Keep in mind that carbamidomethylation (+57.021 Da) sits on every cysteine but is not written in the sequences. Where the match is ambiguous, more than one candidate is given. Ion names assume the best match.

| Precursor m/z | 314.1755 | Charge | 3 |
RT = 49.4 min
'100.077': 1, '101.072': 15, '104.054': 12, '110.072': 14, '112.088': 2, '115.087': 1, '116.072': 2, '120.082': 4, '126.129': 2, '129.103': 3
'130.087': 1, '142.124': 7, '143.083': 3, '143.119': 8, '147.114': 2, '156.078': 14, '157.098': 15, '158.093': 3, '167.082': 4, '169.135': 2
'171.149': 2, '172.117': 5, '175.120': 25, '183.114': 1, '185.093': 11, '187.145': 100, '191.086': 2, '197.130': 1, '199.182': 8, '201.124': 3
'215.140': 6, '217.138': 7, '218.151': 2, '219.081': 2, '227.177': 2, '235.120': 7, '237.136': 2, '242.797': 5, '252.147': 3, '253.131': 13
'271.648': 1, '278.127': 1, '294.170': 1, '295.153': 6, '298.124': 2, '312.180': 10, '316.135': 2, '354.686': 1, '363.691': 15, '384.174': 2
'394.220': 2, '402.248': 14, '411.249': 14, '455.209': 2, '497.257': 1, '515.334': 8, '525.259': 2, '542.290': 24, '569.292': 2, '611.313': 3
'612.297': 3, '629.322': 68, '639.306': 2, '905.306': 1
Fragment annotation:
104.054	immonium M
110.072	immonium H
112.088	immonium R-NH3
157.098	internal-PS-CO
158.093	y(1)-NH3
167.082	internal-PS-H2O
175.120	y(1)
185.093	internal-PS
187.145	a(2)
191.086	internal-SM-CO
197.130	b(2)-H2O
215.140	b(2)
219.081	internal-SM
237.136	internal-VH
242.797	y(6) 3+
271.648	y(4) 2+
294.170	y(2)-H2O
295.153	y(2)-NH3
298.124	internal-PSM-H2O
312.180	y(2)
316.135	internal-PSM
354.686	y(6)-H2O 2+
363.691	y(6) 2+
394.220	y(3)-NH3
411.249	y(3)
455.209	internal-SMVH
525.259	y(4)-NH3
542.290	y(4)
611.313	y(5)-H2O
612.297	y(5)-NH3
629.322	y(5)
Peptide candidates:
1. TLPSMVHR [firm]
Calculated monoisotopic mass: 939.4960 Da
Mass error: +9.2 ppm
Matched intensity: 70%
Bonds covered: 6 of 7
Protein: ADP-ribosylation factor GTPase-activating protein 1 (ARFGAP1, Q8N6T3)
Location: 141-148
Order not fixed by the main ion series: T1-L2

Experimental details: The origin of the sample is Homo sapiens. Conditions of this sample: method: Q Exactive, LC-MS/MS. Digested with trypsin. The fragmentation method was HCD.